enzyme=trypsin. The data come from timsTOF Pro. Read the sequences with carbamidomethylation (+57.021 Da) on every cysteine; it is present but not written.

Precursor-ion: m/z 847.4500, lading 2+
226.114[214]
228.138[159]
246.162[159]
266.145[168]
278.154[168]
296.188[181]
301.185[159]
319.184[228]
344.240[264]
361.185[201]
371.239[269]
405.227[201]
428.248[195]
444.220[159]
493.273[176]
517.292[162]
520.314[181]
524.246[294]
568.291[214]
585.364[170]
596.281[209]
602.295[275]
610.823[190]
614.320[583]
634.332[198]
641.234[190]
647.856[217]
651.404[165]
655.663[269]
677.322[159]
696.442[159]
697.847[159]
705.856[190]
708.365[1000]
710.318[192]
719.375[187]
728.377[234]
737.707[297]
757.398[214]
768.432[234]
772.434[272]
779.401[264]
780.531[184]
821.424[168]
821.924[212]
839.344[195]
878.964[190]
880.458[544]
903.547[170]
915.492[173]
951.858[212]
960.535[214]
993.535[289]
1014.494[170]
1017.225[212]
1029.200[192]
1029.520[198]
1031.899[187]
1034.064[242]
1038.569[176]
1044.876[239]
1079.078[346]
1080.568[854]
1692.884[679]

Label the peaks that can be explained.
361.185 (y_3) | 524.246 (y_4) | 708.365 (y_6) | 779.401 (y_7) | 880.458 (y_8) | 993.535 (y_9) | 1080.568 (y_10) | 705.856 (y_13^2+) | 428.248 (b_5) | 614.320 (b_6) | 915.492 (b_9)

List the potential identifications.
AIVSGWSITALAYDAR
Confidence: almost certain
Other contenders: none found

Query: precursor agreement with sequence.
Against the calculated m/z of 847.4490, the error is +1.1 ppm.

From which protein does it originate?
TonB-dependent receptor (CCNA_01203, A0A0H3C6R8), residues 215 to 230.

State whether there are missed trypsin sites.
None were missed.

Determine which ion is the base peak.
The peak at m/z 708.365 is y_6: the last 6 residues (LAYDAR), charge 1+.